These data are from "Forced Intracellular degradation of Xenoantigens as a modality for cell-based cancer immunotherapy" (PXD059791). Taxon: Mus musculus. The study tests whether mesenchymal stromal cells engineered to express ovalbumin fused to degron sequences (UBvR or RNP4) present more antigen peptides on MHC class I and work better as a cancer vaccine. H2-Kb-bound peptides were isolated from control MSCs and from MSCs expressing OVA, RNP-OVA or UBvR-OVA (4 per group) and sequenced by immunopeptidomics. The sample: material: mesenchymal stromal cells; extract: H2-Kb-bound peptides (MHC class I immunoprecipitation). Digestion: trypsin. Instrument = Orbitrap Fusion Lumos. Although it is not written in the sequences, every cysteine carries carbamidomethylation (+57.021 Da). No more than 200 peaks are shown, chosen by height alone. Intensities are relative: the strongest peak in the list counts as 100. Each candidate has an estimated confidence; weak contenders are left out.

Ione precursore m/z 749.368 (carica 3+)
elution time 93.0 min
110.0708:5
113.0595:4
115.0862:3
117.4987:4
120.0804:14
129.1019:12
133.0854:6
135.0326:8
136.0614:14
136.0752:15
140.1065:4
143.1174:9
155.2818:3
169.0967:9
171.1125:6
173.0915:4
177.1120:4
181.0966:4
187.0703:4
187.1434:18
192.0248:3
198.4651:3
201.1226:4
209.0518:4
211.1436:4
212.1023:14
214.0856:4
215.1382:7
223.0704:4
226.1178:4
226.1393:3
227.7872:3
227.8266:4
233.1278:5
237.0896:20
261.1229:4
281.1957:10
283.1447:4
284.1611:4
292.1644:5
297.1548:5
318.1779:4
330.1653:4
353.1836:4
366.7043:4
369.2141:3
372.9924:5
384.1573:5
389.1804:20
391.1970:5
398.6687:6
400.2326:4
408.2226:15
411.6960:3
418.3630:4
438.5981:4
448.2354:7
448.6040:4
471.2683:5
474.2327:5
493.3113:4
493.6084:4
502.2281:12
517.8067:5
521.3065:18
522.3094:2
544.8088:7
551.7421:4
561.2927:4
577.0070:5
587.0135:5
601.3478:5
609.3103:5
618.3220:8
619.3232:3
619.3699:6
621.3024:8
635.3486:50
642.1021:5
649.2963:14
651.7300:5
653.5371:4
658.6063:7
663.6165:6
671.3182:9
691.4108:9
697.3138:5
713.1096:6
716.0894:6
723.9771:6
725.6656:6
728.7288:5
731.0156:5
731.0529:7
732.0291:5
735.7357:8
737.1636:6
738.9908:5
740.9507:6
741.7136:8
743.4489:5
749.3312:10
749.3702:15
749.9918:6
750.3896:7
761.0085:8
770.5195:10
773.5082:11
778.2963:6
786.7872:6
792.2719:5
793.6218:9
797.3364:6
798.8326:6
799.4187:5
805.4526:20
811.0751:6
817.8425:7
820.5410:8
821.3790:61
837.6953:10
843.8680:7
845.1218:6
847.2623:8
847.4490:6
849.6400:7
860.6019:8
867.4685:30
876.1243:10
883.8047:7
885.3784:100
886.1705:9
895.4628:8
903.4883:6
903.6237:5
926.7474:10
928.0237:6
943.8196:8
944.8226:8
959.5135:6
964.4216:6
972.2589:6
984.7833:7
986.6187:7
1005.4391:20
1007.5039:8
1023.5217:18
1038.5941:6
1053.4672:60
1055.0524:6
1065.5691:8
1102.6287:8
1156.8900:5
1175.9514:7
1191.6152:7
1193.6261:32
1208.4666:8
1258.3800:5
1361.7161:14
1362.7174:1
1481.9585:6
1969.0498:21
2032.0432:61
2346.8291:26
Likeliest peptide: AVPNPVINPYQPAPPSGYFM[+15.9949]A
Confidence in the match: 0.90
PTMs: oxidation on M20
Chemical formula: C105H152N24O29S
Calculated mass: 2245.0878 Da
Explained intensity: 35%
Cleavages seen: 8 of 20
Taxon: Mus musculus
Order taken from the database: A1-V2, P3-I7, P9-Y10, P12-A13, P14-Y18, M20-A21
Fragment annotation:
120.08  imm(F)
136.08  imm(Y)
143.12  a2
171.11  b2
173.09  y2-CH4SO
237.09  y2
297.15  internal QPA
353.18  internal APPS
384.16  y3
389.18  internal PYQ
408.22  internal VPNP
502.23  internal PPSGY
521.31  internal PNPVI
522.31  internal PNPVI iso1
635.35  internal PNPVIN
649.30  internal PPSGYF
691.41  b7
749.37  p³⁺
805.45  b8
821.38  y8-CH4SO
885.38  y8
1053.47  y10
1065.57  b10
1193.63  b11
1361.72  b13
1362.72  b13 iso1